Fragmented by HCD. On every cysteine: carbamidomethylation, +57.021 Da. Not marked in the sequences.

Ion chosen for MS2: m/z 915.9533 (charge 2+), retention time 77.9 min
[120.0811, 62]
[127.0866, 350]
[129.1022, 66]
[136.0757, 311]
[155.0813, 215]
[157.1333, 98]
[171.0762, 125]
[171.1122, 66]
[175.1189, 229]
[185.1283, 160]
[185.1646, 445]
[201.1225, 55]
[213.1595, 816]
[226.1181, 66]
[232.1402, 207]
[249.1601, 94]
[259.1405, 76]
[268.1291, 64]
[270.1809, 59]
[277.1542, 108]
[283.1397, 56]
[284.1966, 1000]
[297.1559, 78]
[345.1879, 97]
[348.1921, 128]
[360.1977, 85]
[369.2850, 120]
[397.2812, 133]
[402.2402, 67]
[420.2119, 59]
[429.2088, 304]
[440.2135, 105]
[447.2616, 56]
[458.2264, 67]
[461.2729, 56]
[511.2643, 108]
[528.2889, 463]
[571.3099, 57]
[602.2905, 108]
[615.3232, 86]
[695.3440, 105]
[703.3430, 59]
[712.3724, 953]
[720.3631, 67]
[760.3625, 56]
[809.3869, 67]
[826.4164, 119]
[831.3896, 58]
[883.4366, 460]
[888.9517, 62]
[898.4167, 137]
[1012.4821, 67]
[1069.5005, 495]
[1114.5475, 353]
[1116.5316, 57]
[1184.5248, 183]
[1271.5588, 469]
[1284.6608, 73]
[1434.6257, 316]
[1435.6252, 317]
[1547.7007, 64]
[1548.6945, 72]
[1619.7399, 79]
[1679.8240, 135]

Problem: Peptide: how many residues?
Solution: Residue count: 18.

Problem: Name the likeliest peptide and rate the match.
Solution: LVALYSDGEGNPSPAQGR
Confidence: almost certain

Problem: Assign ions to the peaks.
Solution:
m/z 175.12: y1
m/z 232.14: y2
m/z 360.20: y3
m/z 528.29: y5
m/z 615.32: y6
m/z 712.37: y7
m/z 826.42: y8
m/z 883.44: y9
m/z 1012.48: y10
m/z 1069.50: y11
m/z 1184.52: y12
m/z 1271.56: y13
m/z 1434.63: y14
m/z 1547.70: y15
m/z 213.16: b2
m/z 284.20: b3
m/z 397.28: b4
m/z 511.26: y5-NH3
m/z 695.34: y7-NH3
m/z 809.39: y8-NH3
m/z 185.16: a2
m/z 369.29: a4
m/z 157.13: int(AL-CO)
m/z 171.11: int(VA)
m/z 185.13: int(AL)
m/z 249.16: int(LY-CO)
m/z 277.15: int(LY)
m/z 297.16: int(PAQ)
m/z 348.19: int(ALY)
m/z 447.26: int(VALY)
m/z 136.08: imm(Y)
m/z 1435.63: y14 isotope
m/z 1548.69: y15 isotope

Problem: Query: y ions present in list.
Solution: y1, y2, y3, y5, y6, y7, y8, y9, y10, y11, y12, y13, y14 and y15.

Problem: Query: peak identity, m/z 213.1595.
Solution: The peak at m/z 213.1595 is b2: the first 2 residues (LV), charge 1+.

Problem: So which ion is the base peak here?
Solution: The peak at m/z 284.1966 is the ion b3, which here means the first 3 residues (LVA), charge 1+.

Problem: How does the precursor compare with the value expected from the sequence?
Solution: By calculation the m/z is 915.9527, which means an error of +0.7 ppm.